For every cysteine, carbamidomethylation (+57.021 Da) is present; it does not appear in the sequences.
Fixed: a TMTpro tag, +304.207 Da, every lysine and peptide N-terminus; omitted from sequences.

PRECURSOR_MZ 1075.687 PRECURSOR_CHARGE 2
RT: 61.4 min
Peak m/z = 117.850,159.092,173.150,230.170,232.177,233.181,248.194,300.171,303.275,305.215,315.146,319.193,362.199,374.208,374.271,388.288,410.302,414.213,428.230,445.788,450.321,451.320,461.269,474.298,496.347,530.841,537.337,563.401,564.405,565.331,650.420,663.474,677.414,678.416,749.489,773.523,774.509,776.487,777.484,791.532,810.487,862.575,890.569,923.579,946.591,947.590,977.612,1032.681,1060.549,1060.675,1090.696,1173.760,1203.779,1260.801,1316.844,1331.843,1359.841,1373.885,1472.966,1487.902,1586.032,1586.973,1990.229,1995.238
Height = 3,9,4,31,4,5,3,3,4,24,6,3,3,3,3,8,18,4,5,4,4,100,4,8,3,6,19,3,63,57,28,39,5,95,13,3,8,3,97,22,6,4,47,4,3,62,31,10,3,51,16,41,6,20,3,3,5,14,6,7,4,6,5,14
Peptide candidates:
- PYLVLGLLWQVIK 0.99
Modifications: only the fixed ones | Elemental formula: C94[13C]14H174N18[15N]4O22 | Intensity explained: 85% | Cleavages seen: 11 of 12 | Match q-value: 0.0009 | Source protein: Plastin-2 (LCP1, P13796)
Ion assignments: y1 at 451.320; b4 at 777.484; b3 at 678.416; y2 at 564.405; b6 at 947.590; b2 at 565.331; b7 at 1060.675; b5 at 890.569; b8 at 1173.760; y3 at 663.474; y5 at 977.612; a3 at 650.420; intact tag at 305.215; y4 at 791.532; y8 at 1260.801; a2 at 537.337; y6 at 1090.696; y9 at 1373.885; a4 at 749.489; a7 at 1032.681; Imm-W at 159.092; y4-NH3 at 774.509; b10 at 1487.902; b11 at 1586.973; int. WQ at 315.146; y7 at 1203.779; y10 at 1472.966; b9 at 1359.841; int. LWQ at 428.230; a5 at 862.575; y11 at 1586.032; int. WQV at 414.213; int. LW at 300.171; a9 at 1331.843; y4-H2O at 773.523; a1 at 374.271

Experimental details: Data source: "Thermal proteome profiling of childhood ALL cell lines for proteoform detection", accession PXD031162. This one is from Homo sapiens. Recorded for this sample: material: cells; health: childhood B cell precursor acute lymphoblastic leukemia; extract: soluble protein after heat treatment; fraction: 56. The digest was prepared with trypsin. MS2 spectra: HCD, acquired on Q Exactive HF.